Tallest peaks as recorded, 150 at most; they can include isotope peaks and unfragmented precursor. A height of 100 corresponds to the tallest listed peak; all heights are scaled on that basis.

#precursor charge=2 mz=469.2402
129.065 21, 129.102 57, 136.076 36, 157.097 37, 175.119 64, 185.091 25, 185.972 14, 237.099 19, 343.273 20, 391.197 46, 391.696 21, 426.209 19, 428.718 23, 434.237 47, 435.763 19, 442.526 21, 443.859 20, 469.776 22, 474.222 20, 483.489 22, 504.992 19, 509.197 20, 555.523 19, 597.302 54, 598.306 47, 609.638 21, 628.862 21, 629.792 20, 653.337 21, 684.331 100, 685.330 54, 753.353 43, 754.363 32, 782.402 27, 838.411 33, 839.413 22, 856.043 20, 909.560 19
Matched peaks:
mz,ion
175.119,y1 +R
434.237,y4 +STA
597.302,y5 +Y
684.331,y6 +S
391.197,y7(2+) +P
838.411,y8 +G
157.097,b2 +VG
129.102,a2
185.091,PS internal
136.076,Y immonium
391.696,y7(2+) iso1
685.330,y6 iso1
839.413,y8 iso1
Peptide candidates:
* VGPSYSTAR 99%
Modifications: none
Chemical formula: C40H64N12O14
Mass error: -0.7 ppm
Intensity explained: 51%
Bond coverage: 6 of 8
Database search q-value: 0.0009
Protein: Protocadherin Fat 2 (Fat2, Q5F226)
Residues: 3749-3757
Taxon: Mus musculus
Neutral mass: 936.466 Da
Order not shown by the fragments: S6-A8

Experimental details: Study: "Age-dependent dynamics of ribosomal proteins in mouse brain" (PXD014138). This one is from Mus musculus. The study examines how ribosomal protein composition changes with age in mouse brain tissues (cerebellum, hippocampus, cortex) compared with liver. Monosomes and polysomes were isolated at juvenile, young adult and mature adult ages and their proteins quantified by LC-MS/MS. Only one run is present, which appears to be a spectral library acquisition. Conditions of this sample: strain: CD-1 IGS. Digestion of the proteins employed trypsin. The instrument used was Orbitrap Fusion.